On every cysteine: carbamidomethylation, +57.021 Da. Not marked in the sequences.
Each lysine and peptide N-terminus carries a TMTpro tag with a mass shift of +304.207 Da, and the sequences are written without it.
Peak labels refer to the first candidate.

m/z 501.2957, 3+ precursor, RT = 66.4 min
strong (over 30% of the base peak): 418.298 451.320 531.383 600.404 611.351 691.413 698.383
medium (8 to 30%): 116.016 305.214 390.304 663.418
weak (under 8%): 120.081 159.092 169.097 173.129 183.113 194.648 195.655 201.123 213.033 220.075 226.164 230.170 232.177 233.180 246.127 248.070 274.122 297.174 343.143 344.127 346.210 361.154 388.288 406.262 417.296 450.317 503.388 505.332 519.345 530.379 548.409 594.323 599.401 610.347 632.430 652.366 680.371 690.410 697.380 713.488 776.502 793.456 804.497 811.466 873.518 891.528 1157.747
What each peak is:
| m/z | ion |
|---|---|
| 451.32 | y1+ |
| 226.16 | y1++ |
| 611.35 | y2+ |
| 698.38 | y3+ |
| 811.47 | y4+ |
| 418.30 | b1+ |
| 531.38 | b2+ |
| 691.41 | b3+ |
| 804.50 | b4+ |
| 891.53 | b5+ |
| 594.32 | y2-NH3+ |
| 680.37 | y3-H2O+ |
| 793.46 | y4-H2O+ |
| 873.52 | b5-H2O+ |
| 390.30 | a1+ |
| 503.39 | a2+ |
| 663.42 | a3+ |
| 776.50 | a4+ |
| 173.13 | IS-CO internal |
| 183.11 | IS-H2O internal |
| 201.12 | IS internal |
| 220.08 | SC-CO internal |
| 246.13 | LC-CO internal |
| 248.07 | SC internal |
| 274.12 | LC internal |
| 343.14 | CIS-H2O internal |
| 361.15 | CIS internal |
| 305.21 | intact tag |
Top candidate: ILCISCK - 0.99
Modified residues: only the fixed ones | Chemical formula: C53[13C]14H118N12[15N]4O17S2 | Calculated mass: 1500.8653 Da | Intensity explained: 80% | Backbone bonds with an ion: 6 of 6 | Protein's organism: Rattus norvegicus

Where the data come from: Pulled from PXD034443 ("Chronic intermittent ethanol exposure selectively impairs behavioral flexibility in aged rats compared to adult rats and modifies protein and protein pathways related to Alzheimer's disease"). Species sampled: Rattus norvegicus. Experimental condition: material: hippocampus; time: young adult (8 weeks old at start); tmt mix: ethanol gavage and water gavage rats; fraction: 22. The protease here was trypsin. Which instrument? Q Exactive HF.